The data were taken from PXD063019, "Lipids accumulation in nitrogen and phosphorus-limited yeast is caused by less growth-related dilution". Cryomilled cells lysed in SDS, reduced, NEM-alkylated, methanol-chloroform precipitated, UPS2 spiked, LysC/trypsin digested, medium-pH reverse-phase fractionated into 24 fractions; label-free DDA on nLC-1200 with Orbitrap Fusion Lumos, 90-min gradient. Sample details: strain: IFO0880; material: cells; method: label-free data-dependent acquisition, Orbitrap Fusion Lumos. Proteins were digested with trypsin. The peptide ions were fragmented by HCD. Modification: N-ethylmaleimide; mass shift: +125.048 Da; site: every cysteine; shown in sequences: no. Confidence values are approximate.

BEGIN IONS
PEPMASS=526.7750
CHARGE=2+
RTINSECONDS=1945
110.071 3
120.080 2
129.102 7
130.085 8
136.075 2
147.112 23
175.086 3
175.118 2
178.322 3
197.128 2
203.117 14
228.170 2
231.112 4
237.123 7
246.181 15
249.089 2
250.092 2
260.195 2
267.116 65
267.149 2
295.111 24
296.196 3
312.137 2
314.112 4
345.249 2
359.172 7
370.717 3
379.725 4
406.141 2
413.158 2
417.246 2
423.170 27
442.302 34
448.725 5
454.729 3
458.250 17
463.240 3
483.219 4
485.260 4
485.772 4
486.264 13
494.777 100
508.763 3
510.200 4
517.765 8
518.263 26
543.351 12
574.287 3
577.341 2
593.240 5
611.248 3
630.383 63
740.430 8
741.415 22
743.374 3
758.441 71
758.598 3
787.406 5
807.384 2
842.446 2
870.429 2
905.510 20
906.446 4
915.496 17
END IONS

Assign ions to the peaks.
imm F at 120.080, y1-H2O at 129.102, y1-NH3 at 130.085, y1 at 147.112, internal PV at 197.128, y2-H2O at 228.170, b2-CH4SO at 231.112, y2 at 246.181, a2 at 267.116, b2 at 295.111, internal PVV at 296.196, y3 at 345.249, b3-CH4SO at 359.172, y7-H2O++ at 370.717, y7++ at 379.725, b3-NH3 at 406.141, b3 at 423.170, y4 at 442.302, p-CH4SO++ at 494.777, b4 at 510.200, p-NH3++ at 518.263, y5 at 543.351, b5-H2O at 593.240, b5 at 611.248, y6 at 630.383, y7-H2O at 740.430, y7-NH3 at 741.415, b7-CH4SO at 743.374, y7 at 758.441, b8-CH4SO at 842.446, y8 at 905.510, b8 at 906.446

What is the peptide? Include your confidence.
* M[Oxidation]FQSTPVVK (confidence 99%)

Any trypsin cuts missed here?
None present.

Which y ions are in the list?
y1, y2, y3, y4, y5, y6, y7 and y8.

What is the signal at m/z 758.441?
Assignment for m/z 758.441: y7, i.e. the last 7 residues (QSTPVVK), charge 1+.

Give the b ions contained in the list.
b2, b3, b4, b5 and b8.